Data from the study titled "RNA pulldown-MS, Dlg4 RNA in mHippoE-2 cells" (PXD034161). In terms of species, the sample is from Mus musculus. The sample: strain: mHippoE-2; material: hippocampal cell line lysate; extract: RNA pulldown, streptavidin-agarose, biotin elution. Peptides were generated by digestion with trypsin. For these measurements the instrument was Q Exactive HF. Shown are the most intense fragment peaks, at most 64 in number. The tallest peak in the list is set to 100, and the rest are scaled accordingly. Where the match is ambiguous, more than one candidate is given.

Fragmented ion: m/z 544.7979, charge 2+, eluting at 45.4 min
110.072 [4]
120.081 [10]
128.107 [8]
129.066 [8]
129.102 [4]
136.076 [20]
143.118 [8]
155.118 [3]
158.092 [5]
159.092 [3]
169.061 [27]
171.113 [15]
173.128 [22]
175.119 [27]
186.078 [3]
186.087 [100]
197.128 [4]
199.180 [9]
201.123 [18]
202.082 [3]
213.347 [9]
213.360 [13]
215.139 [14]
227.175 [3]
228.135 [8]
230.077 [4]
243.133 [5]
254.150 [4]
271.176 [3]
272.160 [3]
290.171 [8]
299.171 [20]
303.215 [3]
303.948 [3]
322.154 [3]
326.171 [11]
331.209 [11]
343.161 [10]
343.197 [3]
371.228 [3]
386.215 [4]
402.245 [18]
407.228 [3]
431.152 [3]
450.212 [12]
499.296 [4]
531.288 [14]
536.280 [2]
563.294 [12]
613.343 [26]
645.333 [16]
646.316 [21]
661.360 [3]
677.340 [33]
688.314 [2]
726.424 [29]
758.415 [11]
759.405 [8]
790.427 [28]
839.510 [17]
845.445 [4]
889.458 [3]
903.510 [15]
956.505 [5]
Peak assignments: y1 +R at 175.119; y2 +M(ox) at 322.154; y3 +Q at 450.212; y4 +I at 563.294; y5 +N at 677.340; y6 +L at 790.427; y7 +I at 903.510; b2 +GQ at 186.087; b3 +I at 299.171; y3-64 at 386.215; y4-64 at 499.296; y5-64 at 613.343; y6-64 at 726.424; y7-64 at 839.510; b2-17 at 169.061; a2 at 158.092; a3 at 271.176; p-17^2+ at 536.280
Best hit: GQILNIQM(ox)R, confident
Mods: oxidation on M8
Molecular formula: C45H81N15O14S
Monoisotopic mass: 1087.5808 Da
Precursor mass error: +0.4 ppm
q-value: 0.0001
Source protein: Lupus La protein homolog (Ssb, P32067)
Location: 135-143
Neutral mass: 1087.581 Da